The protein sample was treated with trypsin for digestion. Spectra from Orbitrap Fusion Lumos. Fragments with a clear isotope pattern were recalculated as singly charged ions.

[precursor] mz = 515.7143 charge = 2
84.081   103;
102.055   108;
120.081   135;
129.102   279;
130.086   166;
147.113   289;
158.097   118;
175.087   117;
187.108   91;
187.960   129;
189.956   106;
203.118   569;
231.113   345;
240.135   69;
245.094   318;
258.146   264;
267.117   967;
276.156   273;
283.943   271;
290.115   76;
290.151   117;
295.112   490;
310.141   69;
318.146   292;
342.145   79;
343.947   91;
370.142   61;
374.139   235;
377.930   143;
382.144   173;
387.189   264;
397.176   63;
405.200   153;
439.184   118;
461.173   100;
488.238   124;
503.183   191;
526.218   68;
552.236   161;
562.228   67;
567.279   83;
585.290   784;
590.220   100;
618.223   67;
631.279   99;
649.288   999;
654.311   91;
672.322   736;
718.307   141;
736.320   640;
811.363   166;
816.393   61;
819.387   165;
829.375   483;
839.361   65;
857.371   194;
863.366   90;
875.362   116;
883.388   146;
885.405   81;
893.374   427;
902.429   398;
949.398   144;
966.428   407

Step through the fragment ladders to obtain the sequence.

Taking the precursor at m/z 515.7143 with its charge of 2+, we get a neutral mass of 1029.414 Da.

The y ions, taken from the C-terminus, build up from water plus a proton (19.018):
y1 147.113: +128.095 = K
y2 276.156: +129.043 = E
y3 405.200: +129.044 = E
y4 552.236: +147.036 = M(+15.99)
y5 649.288: +97.052 = P
y6 736.320: +87.032 = S
y7 883.388: +147.068 = F
Remainder from the last y ion to MH+: 147.03 = M(+15.99)

b ladder, starting at 1.007 for a proton, read from the N-terminus:
b2 295.112: +294.105 = a gap that may be F + M(+15.99), or M + Y (this step gives no order)
b3 382.144: +87.032 = S

So the match is M[Oxidation]FSPM[Oxidation]EEK, and its mass works out to 1029.415 Da.

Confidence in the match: 99%
Peak labels:
  147.113 y1
  276.156 y2
  405.200 y3
  552.236 y4
  649.288 y5
  736.320 y6
  883.388 y7
  295.112 b2
  382.144 b3
  129.102 y1-H2O
  130.086 y1-NH3
  258.146 y2-H2O
  387.189 y3-H2O
  488.238 y4-CH4SO
  585.290 y5-CH4SO
  631.279 y5-H2O
  672.322 y6-CH4SO
  718.307 y6-H2O
  819.387 y7-CH4SO
  231.113 b2-CH4SO
  318.146 b3-CH4SO
  267.117 a2
  374.139 internal PM[Oxidation]E
  461.173 internal SPM[Oxidation]E
  503.183 internal PM[Oxidation]EE
  84.081 Imm-K-NH3
  102.055 Imm-E
  120.081 Imm-F